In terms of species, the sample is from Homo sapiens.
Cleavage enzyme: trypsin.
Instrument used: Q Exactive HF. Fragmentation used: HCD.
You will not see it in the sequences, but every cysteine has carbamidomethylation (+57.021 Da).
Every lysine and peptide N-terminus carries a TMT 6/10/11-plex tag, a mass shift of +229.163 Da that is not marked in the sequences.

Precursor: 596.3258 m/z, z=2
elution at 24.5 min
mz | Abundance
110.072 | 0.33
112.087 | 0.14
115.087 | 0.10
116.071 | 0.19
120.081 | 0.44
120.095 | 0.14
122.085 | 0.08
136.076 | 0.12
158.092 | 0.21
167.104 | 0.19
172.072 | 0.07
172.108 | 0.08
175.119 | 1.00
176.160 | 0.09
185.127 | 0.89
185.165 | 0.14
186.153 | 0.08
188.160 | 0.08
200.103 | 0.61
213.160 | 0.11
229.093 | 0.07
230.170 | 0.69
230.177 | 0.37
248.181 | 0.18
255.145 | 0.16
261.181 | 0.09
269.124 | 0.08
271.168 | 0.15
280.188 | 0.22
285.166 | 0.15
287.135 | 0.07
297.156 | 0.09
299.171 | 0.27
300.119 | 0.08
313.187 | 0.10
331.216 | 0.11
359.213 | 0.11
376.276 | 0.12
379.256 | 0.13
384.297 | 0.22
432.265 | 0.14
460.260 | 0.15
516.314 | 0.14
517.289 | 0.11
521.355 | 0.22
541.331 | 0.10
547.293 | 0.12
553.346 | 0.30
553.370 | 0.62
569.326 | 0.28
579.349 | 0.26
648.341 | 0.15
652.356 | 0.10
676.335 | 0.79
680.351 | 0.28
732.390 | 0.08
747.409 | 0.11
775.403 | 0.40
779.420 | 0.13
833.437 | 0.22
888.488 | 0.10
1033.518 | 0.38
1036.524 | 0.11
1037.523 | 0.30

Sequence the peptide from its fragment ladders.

For precursor m/z 596.3258 and charge 2+: neutral mass 1190.637 Da.

We read the y series from the C-terminus, starting from water plus a proton (19.018):
y1 175.119: +156.101 = R
y 516.314: +341.195 = a stretch that the mass alone does not identify
y 732.390: +216.076 = tentatively D + T, or E + S, order unknown
y 833.437: +101.047 = T
From the final y ion to the full peptide (MH+): 358.21 = E with the terminal +229.16

Take a proton (1.007) as the start and read the b series from the N-terminus:
b1 359.213: +358.206 = E with the terminal +229.16
b2 460.260: +101.047 = T
b3 547.293: +87.033 = S
b4 676.335: +129.042 = E
b5 775.403: +99.068 = V
b6 888.488: +113.085 = L/I
Spacing between the final b ion and MH+ minus water: 285.15 = tentatively E + R, or V + W, order unknown

Given the precursor mass, the b ion at 888.488 and the y ion at 175.119 break bonds that are 129.04 apart: E

The peptide comes out as ETSEVLER, calculated mass 1190.635 Da. Caveat: nothing in these steps tells L from I.

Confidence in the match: 0.99
Marked peaks:
mz,ion
112.087,immonium R-NH3
158.092,y1-NH3
175.119,y1
230.170,intact tag
287.135,y2-NH3
331.216,a1
359.213,b1
432.265,a2
460.260,b2
516.314,y4
547.293,b3
648.341,a4
676.335,b4
732.390,y6
747.409,a5
775.403,b5
833.437,y7
888.488,b6